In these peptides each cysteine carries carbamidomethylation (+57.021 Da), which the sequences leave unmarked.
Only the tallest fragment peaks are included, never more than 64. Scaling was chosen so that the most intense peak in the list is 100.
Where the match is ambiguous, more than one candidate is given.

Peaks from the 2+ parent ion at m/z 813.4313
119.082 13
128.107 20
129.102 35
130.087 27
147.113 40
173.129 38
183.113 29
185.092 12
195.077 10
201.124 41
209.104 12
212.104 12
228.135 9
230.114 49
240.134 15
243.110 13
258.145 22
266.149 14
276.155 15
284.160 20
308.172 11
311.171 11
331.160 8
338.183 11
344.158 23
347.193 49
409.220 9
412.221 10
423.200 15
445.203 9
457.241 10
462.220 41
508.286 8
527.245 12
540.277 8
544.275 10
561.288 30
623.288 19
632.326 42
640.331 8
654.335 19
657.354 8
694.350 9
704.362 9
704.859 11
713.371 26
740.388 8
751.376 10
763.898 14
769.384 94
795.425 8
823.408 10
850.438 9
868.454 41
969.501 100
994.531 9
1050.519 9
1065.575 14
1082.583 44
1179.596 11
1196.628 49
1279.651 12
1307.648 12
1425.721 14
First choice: VTTQNLTVHAVDAEK 99%
Calculated mass: 1624.8420 Da
Matched intensity: 84%
Protein: Large ribosomal subunit protein uL3 (rplC, A0ABY6IA71)
Residues: 174-188
Species: Streptomyces peucetius
Neutral mass: 1624.848 Da
Annotation: y1 147.113, y2 276.155, y3 347.193, y4 462.220, y5 561.288, y6 632.326, y7 769.384, y8 868.454, y9 969.501, y10 1082.583, y11 1196.628, y13(2+) 713.371, y14(2+) 763.898, b2 201.124, b5 544.275, b6 657.354, b9 994.531, b10 1065.575, b12(2+) 640.331, y1-18 129.102, y1-17 130.087, y2-18 258.145, y7-18 751.376, y8-18 850.438, y11-17 1179.596, y12-17(2+) 654.335, y13-18(2+) 704.362, y13-17(2+) 704.859, b2-18 183.113, b3-18 284.160, b4-18 412.221, b5-17 527.245, a2 173.129, int(HA) 209.104, int(TQ-18) 212.104, int(NL) 228.135, int(TQ) 230.114, int(QN) 243.110, int(VHA) 308.172, int(TTQ) 331.160, int(TVH) 338.183, int(TQN) 344.158, int(TVHA) 409.220, int(HAVD) 423.200, int(TTQN) 445.203, int(TQNL) 457.241

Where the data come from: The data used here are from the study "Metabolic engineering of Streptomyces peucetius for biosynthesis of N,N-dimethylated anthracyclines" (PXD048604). The origin of the sample is Streptomyces peucetius subsp. caesius. Protease: trypsin. For these measurements the instrument was Q Exactive HF and fragmentation was done by HCD.